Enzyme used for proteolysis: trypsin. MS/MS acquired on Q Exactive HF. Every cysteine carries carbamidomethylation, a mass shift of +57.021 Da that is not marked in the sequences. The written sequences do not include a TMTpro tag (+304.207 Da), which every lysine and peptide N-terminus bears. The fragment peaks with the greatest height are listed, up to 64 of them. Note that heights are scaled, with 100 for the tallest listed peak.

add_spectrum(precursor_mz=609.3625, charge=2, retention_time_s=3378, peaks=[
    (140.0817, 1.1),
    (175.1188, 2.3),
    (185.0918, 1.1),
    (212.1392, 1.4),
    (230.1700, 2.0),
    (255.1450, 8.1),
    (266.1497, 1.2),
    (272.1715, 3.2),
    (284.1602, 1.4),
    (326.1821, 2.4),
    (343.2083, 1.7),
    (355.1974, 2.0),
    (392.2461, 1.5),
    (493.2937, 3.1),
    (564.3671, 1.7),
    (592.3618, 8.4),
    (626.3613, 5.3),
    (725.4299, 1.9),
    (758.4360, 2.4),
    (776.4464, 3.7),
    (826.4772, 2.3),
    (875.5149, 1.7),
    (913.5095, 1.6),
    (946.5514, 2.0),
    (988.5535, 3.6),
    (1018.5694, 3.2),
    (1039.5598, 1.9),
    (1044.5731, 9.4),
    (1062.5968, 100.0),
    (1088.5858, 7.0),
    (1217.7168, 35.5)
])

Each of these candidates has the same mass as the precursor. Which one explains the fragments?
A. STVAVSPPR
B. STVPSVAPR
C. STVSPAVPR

Which one? B, STVPSVAPR. Matched fragment ions of the b and y series: 9 for A, 12 for B and 10 for C.

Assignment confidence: 0.99
Identified fragments: 175.1188 y1+, 255.1450 y2-NH3+, 266.1497 int. VPS-H2O, 272.1715 y2+, 284.1602 int. VPS, 326.1821 y3-NH3+, 343.2083 y3+, 355.1974 int. PSVA, 392.2461 b1+, 493.2937 b2+, 564.3671 a3+, 592.3618 b3+, 626.3613 y6+, 725.4299 y7+, 758.4360 b5-H2O+, 776.4464 b5+, 826.4772 y8+, 875.5149 b6+, 946.5514 b7+, 1217.7168 prec+